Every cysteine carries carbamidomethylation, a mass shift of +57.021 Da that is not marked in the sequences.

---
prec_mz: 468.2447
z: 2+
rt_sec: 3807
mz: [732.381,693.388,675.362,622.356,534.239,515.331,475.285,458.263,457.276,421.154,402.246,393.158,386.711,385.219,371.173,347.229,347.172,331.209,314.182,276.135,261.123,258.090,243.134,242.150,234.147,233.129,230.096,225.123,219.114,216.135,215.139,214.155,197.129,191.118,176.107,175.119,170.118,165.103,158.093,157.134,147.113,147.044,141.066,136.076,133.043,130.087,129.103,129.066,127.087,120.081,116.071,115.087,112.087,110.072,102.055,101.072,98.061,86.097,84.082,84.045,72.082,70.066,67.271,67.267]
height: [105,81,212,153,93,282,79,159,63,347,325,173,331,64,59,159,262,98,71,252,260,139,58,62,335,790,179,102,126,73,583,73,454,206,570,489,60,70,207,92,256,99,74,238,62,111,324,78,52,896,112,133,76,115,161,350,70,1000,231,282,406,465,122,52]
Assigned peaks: 175.119 y1+ +R; 331.209 y3+ +GV; 215.139 b2+ +TL; 158.093 y1-NH3+; 314.182 y3-NH3+; 197.129 b2-H2O+; 72.082 V immonium; 86.097 L/I immonium; 112.087 R-NH3 immonium
Assignment: TLM(+15.99)GWGVR - good, 90%
Modified residues: oxidation on M3
Elemental formula: C41H66N12O11S
Calculated mass: 934.4695 Da
Explained intensity: 24%
From protein: Ubiquitin-like modifier-activating enzyme ATG7 (ATG7, O95352)
Location: 373-380
Taxon: Homo sapiens
Neutral mass: 934.475 Da

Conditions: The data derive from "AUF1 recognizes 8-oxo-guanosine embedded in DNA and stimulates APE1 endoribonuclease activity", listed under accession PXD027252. Sample species: Homo sapiens. Protease used: trypsin. Spectra were recorded on Q Exactive using HCD fragmentation.